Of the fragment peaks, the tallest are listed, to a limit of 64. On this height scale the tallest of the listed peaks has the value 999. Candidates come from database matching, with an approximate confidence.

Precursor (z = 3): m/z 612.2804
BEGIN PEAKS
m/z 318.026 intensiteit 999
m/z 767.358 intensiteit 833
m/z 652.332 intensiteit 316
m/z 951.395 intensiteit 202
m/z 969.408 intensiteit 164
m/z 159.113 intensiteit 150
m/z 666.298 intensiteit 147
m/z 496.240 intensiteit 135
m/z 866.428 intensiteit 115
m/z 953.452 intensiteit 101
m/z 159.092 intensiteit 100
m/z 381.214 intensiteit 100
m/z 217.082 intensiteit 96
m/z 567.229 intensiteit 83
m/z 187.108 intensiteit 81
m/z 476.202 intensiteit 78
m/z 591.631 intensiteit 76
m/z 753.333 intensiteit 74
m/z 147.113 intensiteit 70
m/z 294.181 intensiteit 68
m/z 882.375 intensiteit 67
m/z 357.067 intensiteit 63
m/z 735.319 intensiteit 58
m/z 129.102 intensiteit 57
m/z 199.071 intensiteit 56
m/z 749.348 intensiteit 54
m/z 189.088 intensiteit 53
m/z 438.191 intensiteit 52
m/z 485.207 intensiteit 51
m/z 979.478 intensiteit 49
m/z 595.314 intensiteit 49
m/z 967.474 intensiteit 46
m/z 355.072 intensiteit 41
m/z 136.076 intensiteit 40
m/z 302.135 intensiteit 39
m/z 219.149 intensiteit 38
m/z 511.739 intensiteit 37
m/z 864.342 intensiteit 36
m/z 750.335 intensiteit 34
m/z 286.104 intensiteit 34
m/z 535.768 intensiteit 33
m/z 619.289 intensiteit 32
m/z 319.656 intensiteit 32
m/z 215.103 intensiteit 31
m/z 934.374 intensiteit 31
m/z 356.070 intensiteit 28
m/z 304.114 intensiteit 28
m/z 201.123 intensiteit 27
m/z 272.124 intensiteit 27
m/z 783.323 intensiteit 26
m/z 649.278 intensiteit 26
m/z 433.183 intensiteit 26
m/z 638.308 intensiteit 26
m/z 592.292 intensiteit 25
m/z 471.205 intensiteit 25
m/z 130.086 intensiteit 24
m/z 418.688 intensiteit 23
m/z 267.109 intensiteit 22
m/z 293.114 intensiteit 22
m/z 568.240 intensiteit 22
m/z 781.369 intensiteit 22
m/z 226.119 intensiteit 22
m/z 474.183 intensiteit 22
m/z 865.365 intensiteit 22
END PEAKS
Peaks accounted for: 147.11 [y(1)], 294.18 [y(2)], 381.21 [y(3)], 496.24 [y(4)], 595.31 [y(5)], 652.33 [y(6)], 767.36 [y(7)], 866.43 [y(8)], 953.45 [y(9)], 438.19 [b(3)], 567.23 [b(4)], 666.30 [b(5)], 753.33 [b(6)], 882.38 [b(7)], 969.41 [b(8)], 485.21 [b(8)++], 129.10 [y(1)-H2O], 130.09 [y(1)-NH3], 749.35 [y(7)-H2O], 750.34 [y(7)-NH3], 649.28 [b(5)-NH3], 735.32 [b(6)-H2O], 951.40 [b(8)-H2O], 476.20 [b(8)-H2O++], 638.31 [a(5)], 159.11 [int VS-CO], 187.11 [int VS], 189.09 [int SE-CO], 199.07 [int SE-H2O], 215.10 [int VD], 217.08 [int SE], 267.11 [int HE], 272.12 [int VDG], 286.10 [int SES-H2O], 302.14 [int SVD], 304.11 [int SES], 159.09 [imm(W)]
Best match: WNHEVSESVDGVDSFK
Reliability: almost certain, 99%
Modified residues: none; Bonds covered: 13 of 15; Observed mass: 1833.819 Da; Order taken from the database: W1-H3

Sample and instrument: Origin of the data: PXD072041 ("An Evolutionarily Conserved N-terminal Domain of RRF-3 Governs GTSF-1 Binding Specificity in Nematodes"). Species in the dataset: Caenorhabditis briggsae and Pristionchus pacificus. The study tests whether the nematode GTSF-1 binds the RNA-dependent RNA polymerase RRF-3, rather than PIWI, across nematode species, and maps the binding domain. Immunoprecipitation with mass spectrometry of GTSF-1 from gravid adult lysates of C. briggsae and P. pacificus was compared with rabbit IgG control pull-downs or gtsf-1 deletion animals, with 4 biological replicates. Conditions of this sample: material: whole animals (gravid adults); genotype: wild type; treatment: IgG control (rabbit IgG); time: adult; extract: immunoprecipitation. The enzyme used for digestion was trypsin. These are HCD spectra acquired on Q Exactive Plus.